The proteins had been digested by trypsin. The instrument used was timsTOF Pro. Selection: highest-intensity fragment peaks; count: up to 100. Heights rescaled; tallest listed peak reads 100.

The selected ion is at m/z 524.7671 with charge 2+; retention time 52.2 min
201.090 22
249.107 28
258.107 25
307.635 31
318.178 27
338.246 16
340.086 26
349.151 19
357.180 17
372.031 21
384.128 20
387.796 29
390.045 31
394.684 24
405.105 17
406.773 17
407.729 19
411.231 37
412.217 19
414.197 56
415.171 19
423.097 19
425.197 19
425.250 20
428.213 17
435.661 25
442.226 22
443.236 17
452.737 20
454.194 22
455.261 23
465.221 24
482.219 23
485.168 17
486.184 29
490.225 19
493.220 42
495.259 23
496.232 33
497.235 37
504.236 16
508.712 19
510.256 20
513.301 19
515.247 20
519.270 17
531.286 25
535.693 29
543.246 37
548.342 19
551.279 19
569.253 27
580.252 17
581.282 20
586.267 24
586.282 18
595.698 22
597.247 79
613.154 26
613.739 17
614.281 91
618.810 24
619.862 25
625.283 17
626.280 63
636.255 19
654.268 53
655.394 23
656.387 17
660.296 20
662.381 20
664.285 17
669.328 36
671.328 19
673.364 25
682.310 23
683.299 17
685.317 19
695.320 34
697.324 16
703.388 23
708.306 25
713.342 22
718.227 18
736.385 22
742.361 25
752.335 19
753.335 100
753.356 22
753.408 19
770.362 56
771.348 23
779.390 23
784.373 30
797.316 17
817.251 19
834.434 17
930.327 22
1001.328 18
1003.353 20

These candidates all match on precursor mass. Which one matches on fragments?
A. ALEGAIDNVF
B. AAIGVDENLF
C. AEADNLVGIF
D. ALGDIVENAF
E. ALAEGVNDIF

Answer: C
Count of matched b and y ions: 2 for A, 1 for B, 6 for C, 1 for D and 2 for E.

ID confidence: 0.99
Peak identities:
m/z 753.335: b8-NH3+
m/z 614.281: b6+
m/z 597.247: b6-NH3+
m/z 770.362: b8+
m/z 695.320: b7-H2O+
m/z 318.178: y3-H2O+
m/z 713.342: b7+
m/z 201.090: b2+
m/z 662.381: y6+
m/z 548.342: y5+
m/z 586.282: a6+